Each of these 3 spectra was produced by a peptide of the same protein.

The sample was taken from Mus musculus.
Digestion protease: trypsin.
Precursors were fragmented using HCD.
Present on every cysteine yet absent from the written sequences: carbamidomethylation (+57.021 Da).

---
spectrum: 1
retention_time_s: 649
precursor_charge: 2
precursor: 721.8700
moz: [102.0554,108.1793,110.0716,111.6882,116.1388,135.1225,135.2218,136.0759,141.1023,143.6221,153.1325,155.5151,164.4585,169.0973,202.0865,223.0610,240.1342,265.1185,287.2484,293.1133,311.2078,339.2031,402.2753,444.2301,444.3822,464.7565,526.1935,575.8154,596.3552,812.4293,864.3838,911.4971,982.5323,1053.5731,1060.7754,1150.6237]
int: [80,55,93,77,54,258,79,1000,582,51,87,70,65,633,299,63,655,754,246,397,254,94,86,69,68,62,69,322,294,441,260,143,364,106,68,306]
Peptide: YEPAAVSEHGDK(+6.02)K(+6.02) - secure
Annotated peaks: [(136.0759, "immonium Y"), (265.1185, "a(2)"), (240.1342, "PAA internal"), (169.0973, "PA internal"), (141.1023, "PA-28 internal"), (812.4293, "y(7)"), (293.1133, "b(2)"), (982.5323, "y(9)"), (575.8154, "y(11)^2"), (1150.6237, "y(11)"), (596.3552, "y(5)"), (135.1225, "y(1)-18"), (287.2484, "y(2)"), (911.4971, "y(8)"), (1053.5731, "y(10)"), (339.2031, "PAAV internal"), (110.0716, "immonium H"), (153.1325, "y(1)"), (402.2753, "y(3)"), (102.0554, "immonium E"), (444.2301, "HGDK(+6.02) internal")]

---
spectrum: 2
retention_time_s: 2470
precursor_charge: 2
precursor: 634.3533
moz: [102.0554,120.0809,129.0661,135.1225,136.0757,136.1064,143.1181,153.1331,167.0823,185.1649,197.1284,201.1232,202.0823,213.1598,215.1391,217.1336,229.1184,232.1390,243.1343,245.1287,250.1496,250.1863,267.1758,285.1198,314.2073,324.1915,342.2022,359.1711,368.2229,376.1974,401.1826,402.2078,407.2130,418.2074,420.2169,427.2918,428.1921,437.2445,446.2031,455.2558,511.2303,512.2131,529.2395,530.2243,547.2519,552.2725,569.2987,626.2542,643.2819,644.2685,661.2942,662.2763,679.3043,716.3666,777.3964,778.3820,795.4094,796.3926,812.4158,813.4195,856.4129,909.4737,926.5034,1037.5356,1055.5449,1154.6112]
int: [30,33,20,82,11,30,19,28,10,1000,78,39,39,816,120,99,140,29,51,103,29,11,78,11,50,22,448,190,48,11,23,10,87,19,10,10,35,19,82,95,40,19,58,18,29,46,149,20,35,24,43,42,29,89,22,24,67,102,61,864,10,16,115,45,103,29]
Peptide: IVEIPFNSTNK(+6.02) - secure
Annotated peaks: [(185.1649, "a(2)"), (813.4195, "y(7)"), (213.1598, "b(2)"), (342.2022, "b(3)"), (359.1711, "PFN internal"), (569.2987, "y(5)"), (229.1184, "VE internal"), (215.1391, "EI-28 internal"), (926.5034, "y(8)"), (245.1287, "PF internal"), (1055.5449, "y(9)"), (796.3926, "y(7)-17"), (217.1336, "PF-28 internal"), (455.2558, "y(4)"), (716.3666, "y(6)"), (407.2130, "y(7)^2"), (446.2031, "PFNS internal"), (135.1225, "y(1)-18"), (267.1758, "y(2)"), (795.4094, "y(7)-18"), (243.1343, "EI internal"), (314.2073, "a(3)"), (368.2229, "y(3)"), (552.2725, "y(5)-17"), (1037.5356, "y(9)-18"), (661.2942, "PFNSTN internal"), (201.1232, "VE-28 internal"), (202.0823, "NS internal"), (120.0809, "immonium F"), (136.1064, "y(1)-17"), (102.0554, "immonium E"), (1154.6112, "y(10)"), (547.2519, "PFNST internal"), (250.1496, "y(2)-17"), (153.1331, "y(1)"), (324.1915, "b(3)-18"), (437.2445, "y(4)-18"), (909.4737, "y(8)-17")]

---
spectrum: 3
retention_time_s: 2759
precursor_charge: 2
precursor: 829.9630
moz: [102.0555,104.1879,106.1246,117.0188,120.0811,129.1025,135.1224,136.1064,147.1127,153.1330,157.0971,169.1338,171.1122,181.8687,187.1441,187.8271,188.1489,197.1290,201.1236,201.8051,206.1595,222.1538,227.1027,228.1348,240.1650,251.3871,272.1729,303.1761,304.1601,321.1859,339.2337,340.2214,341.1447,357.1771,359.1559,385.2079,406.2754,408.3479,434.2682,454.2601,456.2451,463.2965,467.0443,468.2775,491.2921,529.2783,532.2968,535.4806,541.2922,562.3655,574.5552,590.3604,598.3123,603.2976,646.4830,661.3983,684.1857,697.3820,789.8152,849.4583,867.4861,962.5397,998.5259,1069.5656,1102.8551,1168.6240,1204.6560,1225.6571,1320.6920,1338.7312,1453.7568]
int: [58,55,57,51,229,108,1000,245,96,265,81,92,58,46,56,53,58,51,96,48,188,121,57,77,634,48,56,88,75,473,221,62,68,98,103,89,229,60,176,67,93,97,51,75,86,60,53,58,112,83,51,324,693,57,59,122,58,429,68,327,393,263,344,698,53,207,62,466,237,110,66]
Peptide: K(+6.02)ADIGVAMGIVGSDVSK(+6.02) - secure
Annotated peaks: [(135.1224, "y(1)-18"), (1069.5656, "y(11)"), (598.3123, "y(6)"), (240.1650, "y(2)"), (321.1859, "b(3)"), (1225.6571, "y(13)"), (697.3820, "y(7)"), (867.4861, "y(9)"), (998.5259, "y(10)"), (849.4583, "b(9)"), (590.3604, "b(6)"), (153.1330, "y(1)"), (962.5397, "b(10)"), (136.1064, "y(1)-17"), (1320.6920, "b(14)"), (406.2754, "a(4)"), (339.2337, "y(3)"), (1168.6240, "y(12)"), (206.1595, "b(2)"), (434.2682, "b(4)"), (661.3983, "b(7)"), (222.1538, "y(2)-18"), (541.2922, "y(5)"), (1338.7312, "y(14)"), (129.1025, "GV-28 internal"), (359.1559, "VGSD internal"), (357.1771, "ADIG internal"), (463.2965, "a(5)"), (385.2079, "DIGV internal"), (303.1761, "b(3)-18"), (491.2921, "b(5)"), (562.3655, "a(6)"), (157.0971, "GV internal"), (228.1348, "GVA internal"), (304.1601, "b(3)-17"), (454.2601, "y(4)"), (1453.7568, "y(15)"), (171.1122, "IG internal"), (188.1489, "b(2)-18")]

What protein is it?
Sodium/potassium-transporting ATPase subunit alpha-1 (Atp1a1, Q8VDN2).

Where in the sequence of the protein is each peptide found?
YEPAAVSEHGDKK (10-22), IVEIPFNSTNK (477-487), KADIGVAMGIVGSDVSK (727-743).

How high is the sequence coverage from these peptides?
covered=41; length=1023 residues; coverage=4%